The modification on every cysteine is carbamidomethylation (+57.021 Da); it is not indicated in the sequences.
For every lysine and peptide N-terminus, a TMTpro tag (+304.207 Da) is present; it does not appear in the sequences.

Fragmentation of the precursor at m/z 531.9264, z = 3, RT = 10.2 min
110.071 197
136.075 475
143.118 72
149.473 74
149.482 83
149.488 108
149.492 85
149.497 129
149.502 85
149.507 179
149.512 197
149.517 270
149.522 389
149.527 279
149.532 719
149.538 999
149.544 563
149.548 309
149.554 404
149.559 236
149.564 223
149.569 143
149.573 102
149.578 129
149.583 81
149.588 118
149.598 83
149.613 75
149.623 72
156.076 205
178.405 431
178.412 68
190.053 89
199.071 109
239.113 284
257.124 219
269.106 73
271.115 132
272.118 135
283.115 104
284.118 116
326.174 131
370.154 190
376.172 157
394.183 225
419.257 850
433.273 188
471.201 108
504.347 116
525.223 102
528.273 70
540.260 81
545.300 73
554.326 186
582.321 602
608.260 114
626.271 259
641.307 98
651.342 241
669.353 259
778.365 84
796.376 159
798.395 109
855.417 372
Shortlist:
1. NYSEGLTMHTH | 0.99
PTMs: only the fixed ones; Explained intensity: 40%; Backbone bonds with an ion: 10 of 10; Organism: Homo sapiens; Residues the ladder does not order: none
Identified fragments: 110.071 (immonium H), 136.075 (immonium Y), 156.076 (y1), 239.113 (y2-18), 257.124 (y2), 370.154 (TMH internal), 376.172 (y3-18), 394.183 (y3), 419.257 (b1), 471.201 (TMHT internal), 525.223 (y4), 554.326 (a2), 582.321 (b2), 608.260 (y5-18), 626.271 (y5), 651.342 (b3-18), 669.353 (b3), 778.365 (y7-18), 796.376 (y7), 798.395 (b4), 855.417 (b5)

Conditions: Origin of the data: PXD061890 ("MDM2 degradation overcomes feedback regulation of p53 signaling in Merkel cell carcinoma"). The material is from Homo sapiens. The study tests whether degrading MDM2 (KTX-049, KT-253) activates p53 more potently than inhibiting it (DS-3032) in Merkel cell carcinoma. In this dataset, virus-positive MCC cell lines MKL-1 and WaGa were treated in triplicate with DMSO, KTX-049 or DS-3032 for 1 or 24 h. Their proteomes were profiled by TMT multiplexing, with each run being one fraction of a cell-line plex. Proteins were proteolysed with trypsin. MS2 spectra: HCD, acquired on Orbitrap Fusion Lumos.